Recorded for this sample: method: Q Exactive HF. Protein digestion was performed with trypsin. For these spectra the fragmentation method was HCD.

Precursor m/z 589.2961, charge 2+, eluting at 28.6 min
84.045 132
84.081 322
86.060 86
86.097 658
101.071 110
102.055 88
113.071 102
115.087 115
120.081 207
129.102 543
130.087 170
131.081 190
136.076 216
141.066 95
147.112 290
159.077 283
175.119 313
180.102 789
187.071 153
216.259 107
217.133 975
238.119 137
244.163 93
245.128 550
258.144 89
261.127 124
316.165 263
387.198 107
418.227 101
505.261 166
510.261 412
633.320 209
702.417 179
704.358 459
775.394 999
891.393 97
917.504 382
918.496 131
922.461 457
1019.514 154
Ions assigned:
y1	147.11
y4	418.23
y5	505.26
y6	633.32
y7	704.36
y8	775.39
y9	922.46
y10	1019.51
y10++	510.26
b2	159.08
y1-H2O	129.10
y1-NH3	130.09
y2-H2O	258.14
b2-H2O	141.07
b3-H2O	238.12
a2	131.08
PFA internal	316.17
imm. E-H2O	84.05
imm. K-NH3	84.08
imm. Q	101.07
imm. E	102.06
imm. F	120.08
Possible identities:
1. GTPFAAQSAAEK [confident]
Calculated mass: 1176.5775 Da; Precursor error: +0.1 ppm; Matched intensity: 53%; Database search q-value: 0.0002; Source protein: Small ribosomal subunit protein uS11c (rps11, G9FI80); Position in protein: 59-70; Observed mass: 1176.578 Da; Stretches of unproven order: G1-T2, A9-E11